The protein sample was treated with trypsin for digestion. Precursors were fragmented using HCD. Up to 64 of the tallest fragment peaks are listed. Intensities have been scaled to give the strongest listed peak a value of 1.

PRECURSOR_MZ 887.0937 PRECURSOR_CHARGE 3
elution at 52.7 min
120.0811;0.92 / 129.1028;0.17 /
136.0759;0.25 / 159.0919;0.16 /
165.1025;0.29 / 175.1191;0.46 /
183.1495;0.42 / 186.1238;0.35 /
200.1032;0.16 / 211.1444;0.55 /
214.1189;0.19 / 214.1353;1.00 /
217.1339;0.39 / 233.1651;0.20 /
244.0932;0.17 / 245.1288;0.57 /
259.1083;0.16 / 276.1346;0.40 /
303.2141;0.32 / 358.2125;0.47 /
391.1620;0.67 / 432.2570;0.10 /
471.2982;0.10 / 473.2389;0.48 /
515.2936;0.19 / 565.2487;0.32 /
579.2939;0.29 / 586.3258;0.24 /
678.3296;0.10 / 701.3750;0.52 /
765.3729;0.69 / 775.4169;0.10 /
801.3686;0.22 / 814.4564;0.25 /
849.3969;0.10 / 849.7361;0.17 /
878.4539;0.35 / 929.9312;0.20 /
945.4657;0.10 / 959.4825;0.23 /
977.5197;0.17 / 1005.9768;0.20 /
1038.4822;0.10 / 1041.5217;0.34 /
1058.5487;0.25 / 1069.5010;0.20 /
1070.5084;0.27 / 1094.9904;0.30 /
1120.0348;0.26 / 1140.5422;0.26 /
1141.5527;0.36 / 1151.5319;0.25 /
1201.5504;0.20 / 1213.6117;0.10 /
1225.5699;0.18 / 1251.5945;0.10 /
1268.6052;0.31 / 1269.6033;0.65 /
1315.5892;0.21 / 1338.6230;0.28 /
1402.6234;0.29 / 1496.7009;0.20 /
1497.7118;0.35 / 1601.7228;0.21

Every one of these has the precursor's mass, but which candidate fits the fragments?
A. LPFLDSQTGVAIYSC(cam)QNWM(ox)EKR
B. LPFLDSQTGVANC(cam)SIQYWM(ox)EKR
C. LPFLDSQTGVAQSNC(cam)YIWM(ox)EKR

Answer: C, LPFLDSQTGVAQSNC(cam)YIWM(ox)EKR. Matched b and y ions per candidate: 16 for A, 16 for B and 21 for C.

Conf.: 0.99
Fragment assignments: 175.1191 is y1 +R, 303.2141 is y2 +K, 432.2570 is y3 +E, 579.2939 is y4 +M(ox), 765.3729 is y5 +W, 878.4539 is y6 +I, 1041.5217 is y7 +Y, 1201.5504 is y8 +C(cam), 1315.5892 is y9 +N, 1402.6234 is y10 +S, 1601.7228 is y12 +AQ, 801.3686 is y12++, 929.9312 is y15++ +TGV, 1094.9904 is y18++ +DSQ, 1151.5319 is y19++ +L, 849.3969 is y21+++ +PF, 211.1444 is b2 +LP, 358.2125 is b3 +F, 471.2982 is b4 +L, 586.3258 is b5 +D, 959.4825 is b9, 1058.5487 is b10 +V, 515.2936 is y4-CH4SO, 701.3750 is y5-CH4SO, 814.4564 is y6-CH4SO, 977.5197 is y7-CH4SO, 1251.5945 is y9-CH4SO, 1338.6230 is y10-CH4SO, 183.1495 is a2, 200.1032 is internal AQ, 217.1339 is internal PF-CO, 245.1288 is internal PF, 473.2389 is internal PFLD, 120.0811 is imm F, 136.0759 is imm Y, 159.0919 is imm W, 849.7361 is y21+++ 13C